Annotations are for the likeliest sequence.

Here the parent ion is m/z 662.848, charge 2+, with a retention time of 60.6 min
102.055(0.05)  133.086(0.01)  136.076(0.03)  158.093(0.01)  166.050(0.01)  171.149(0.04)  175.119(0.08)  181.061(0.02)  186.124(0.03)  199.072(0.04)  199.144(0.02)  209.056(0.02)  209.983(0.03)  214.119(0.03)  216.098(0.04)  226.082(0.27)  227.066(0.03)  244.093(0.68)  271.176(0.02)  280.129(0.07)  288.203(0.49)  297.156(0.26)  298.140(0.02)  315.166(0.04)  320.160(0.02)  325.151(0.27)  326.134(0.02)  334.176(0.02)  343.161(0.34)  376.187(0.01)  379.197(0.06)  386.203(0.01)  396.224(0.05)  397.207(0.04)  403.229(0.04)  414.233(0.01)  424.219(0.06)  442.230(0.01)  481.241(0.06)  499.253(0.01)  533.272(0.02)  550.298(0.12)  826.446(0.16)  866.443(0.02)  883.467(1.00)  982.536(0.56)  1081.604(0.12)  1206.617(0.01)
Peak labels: y1+ +R at 175.119, y2+ +L at 288.203, y3+ +D at 403.229, y4+ +F at 550.298, y6+ +YI at 826.446, y7+ +G at 883.467, y8+ +V at 982.536, y9+ +V at 1081.604, b2+ +EN at 244.093, b3+ +V at 343.161, b4+ +V at 442.230, b5+ +G at 499.253, y1-NH3+ at 158.093, y2-NH3+ at 271.176, y3-NH3+ at 386.203, y4-NH3+ at 533.272, y7-NH3+ at 866.443, b2-H2O+ at 226.082, b2-NH3+ at 227.066, b3-H2O+ at 325.151, b3-NH3+ at 326.134, b4-H2O+ at 424.219, b5-H2O+ at 481.241, a1+ at 102.055, a2+ at 216.098, a3+ at 315.166, a4+ at 414.233, internal VV-CO at 171.149, internal NV-CO at 186.124, internal VV at 199.144, internal NV at 214.119, internal VGY at 320.160, internal GYI at 334.176, internal IFD at 376.187, immonium Y at 136.076
Top hit: ENVVGYIFDLR (very strong)
Theoretical neutral mass: 1323.6823 Da; Intensity explained: 88%; Bonds covered: 8 of 10; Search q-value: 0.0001; Taxon: Synechocystis sp.

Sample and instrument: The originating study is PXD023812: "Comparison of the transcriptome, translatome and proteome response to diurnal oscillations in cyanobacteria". This one is from Synechocystis sp. PCC 6803 substr. GT-I. Cleavage enzyme: trypsin. These are HCD spectra acquired on Q Exactive HF.